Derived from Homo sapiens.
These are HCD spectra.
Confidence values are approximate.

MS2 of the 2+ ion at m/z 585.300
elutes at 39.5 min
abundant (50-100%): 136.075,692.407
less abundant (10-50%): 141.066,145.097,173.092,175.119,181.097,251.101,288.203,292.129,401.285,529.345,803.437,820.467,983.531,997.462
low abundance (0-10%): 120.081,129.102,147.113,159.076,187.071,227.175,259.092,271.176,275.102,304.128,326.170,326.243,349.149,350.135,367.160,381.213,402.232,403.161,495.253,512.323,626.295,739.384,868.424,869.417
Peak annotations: [(136.075, "immonium Y"), (692.407, "y5"), (820.467, "y6"), (529.345, "y4"), (292.129, "int(YQ)"), (175.119, "y1"), (803.437, "y6-NH3"), (983.531, "y7"), (401.285, "y3"), (288.203, "y2"), (159.076, "a2"), (187.071, "b2"), (350.135, "b3"), (227.175, "int(LL)"), (512.323, "y4-NH3"), (271.176, "y2-NH3")]
Ranked matches:
#1 ADYQYQLLR | near certain
Molecular formula: C53H80N14O16
Matched intensity: 69%
Cleavages seen: 7 of 8
Taxon: Homo sapiens
Residues whose order the peaks leave open: A1-D2